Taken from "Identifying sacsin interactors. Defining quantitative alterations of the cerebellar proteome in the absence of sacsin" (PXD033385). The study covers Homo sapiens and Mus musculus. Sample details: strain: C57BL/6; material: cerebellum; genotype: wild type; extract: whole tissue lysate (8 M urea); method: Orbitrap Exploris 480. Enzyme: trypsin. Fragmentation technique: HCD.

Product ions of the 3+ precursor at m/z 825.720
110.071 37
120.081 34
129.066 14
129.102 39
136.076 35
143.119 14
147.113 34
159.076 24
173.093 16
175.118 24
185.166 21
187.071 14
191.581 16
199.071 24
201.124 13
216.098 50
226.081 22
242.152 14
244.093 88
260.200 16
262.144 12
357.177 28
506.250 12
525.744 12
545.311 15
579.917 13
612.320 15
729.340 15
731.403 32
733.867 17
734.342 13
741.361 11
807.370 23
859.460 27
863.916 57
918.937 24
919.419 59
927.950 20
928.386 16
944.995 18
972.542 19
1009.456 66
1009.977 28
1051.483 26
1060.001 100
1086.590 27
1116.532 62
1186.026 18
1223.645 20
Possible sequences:
#1 NELTYQMEQDHNLQSVLQER - 99%
Chemical formula: C103H163N31O38S
Monoisotopic mass: 2474.1496 Da
Explained intensity: 64%
Cleavages seen: 13 of 19
Species: Mus musculus
Precursor neutral mass: 2474.138 Da
What each peak is: y1 = 175.118; y4 = 545.311; y6 = 731.403; y7 = 859.460; y8 = 972.542; y9 = 1086.590; y10 = 1223.645; y10++ = 612.320; y12++ = 733.867; y14++ = 863.916; y15++ = 927.950; y16++ = 1009.456; y17++ = 1060.001; y18++ = 1116.532; b2 = 244.093; b3 = 357.177; y15-H2O++ = 918.937; y15-NH3++ = 919.419; y17-NH3++ = 1051.483; b2-H2O = 226.081; a2 = 216.098; imm H = 110.071; imm Y = 136.076